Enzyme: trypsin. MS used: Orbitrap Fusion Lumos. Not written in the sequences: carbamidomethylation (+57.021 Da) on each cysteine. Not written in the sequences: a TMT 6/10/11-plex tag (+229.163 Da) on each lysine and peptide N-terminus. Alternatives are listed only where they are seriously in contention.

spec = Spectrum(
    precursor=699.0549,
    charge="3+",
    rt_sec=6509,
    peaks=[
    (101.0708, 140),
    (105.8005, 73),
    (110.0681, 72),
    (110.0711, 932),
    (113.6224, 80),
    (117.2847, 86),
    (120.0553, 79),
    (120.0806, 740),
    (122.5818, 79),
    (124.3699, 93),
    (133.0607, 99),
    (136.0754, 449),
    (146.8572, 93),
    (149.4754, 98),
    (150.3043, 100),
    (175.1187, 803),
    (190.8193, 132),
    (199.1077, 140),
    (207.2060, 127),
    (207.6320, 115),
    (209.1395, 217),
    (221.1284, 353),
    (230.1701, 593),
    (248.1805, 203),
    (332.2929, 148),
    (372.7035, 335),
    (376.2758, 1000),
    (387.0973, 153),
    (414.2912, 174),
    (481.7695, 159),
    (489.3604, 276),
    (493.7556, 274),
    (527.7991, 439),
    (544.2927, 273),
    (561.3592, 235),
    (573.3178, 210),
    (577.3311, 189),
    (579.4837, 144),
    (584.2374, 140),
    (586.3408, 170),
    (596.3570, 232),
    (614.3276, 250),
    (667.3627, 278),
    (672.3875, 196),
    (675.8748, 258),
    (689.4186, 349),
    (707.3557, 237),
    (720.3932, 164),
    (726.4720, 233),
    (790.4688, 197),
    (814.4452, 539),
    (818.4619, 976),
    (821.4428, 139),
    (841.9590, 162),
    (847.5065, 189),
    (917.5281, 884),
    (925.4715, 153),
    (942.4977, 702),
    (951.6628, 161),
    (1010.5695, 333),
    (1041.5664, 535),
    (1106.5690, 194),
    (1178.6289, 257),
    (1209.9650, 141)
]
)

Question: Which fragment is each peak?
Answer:
* 101.0708 = imm(Q)
* 110.0711 = imm(H)
* 120.0806 = imm(F)
* 175.1187 = y1
* 230.1701 = cleaved tag
* 414.2912 = b2
* 527.7991 = b7 2+
* 561.3592 = b3
* 577.3311 = b8 2+
* 614.3276 = y5
* 672.3875 = b4-NH3
* 675.8748 = b10-H2O 2+
* 689.4186 = b4
* 790.4688 = a5
* 814.4452 = y7
* 818.4619 = b5
* 917.5281 = b6
* 925.4715 = y8-NH3
* 942.4977 = y8
* 1041.5664 = y9
* 1178.6289 = y10

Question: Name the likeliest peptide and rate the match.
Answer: AIFQEVHVQSLPQVDR
Certainty: very high, 99%

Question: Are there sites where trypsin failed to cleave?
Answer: None.